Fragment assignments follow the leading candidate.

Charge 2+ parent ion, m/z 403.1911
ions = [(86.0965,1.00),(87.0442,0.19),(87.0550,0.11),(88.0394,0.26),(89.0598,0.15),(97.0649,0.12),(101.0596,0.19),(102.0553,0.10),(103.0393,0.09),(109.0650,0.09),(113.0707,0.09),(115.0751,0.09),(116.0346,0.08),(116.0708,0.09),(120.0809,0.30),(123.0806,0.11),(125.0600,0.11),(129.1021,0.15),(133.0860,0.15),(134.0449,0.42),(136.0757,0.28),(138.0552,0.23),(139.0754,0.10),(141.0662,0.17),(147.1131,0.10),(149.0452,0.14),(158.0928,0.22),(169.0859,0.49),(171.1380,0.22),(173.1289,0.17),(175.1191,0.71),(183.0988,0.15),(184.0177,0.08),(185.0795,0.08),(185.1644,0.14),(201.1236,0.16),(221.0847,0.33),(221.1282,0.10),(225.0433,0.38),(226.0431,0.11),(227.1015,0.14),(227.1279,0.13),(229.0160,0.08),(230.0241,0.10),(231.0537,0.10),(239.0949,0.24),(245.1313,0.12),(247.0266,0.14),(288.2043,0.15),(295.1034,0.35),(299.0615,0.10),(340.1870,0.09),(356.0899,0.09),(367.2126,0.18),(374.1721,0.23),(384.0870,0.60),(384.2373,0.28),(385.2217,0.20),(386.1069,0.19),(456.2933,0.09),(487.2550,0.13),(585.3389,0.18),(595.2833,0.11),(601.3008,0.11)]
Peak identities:
86.0965 → imm L/I
87.0550 → imm N
88.0394 → imm D
102.0553 → imm E
116.0346 → y_1-H2O
120.0809 → imm F
134.0449 → y_1
245.1313 → b_2
374.1721 → b_3
487.2550 → b_4
601.3008 → b_5
Sequences that fit:
- FPELNAD, 95%
Modifications: none | Chemical formula: C36H52N8O13 | Calculated monoisotopic mass: 804.3654 Da | Intensity explained: 23% | Cleavages seen: 5 of 6 | Observed mass: 804.368 Da

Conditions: The peptides result from digestion with trypsin. Fragment spectra were generated by HCD and measured on Orbitrap Exploris 240.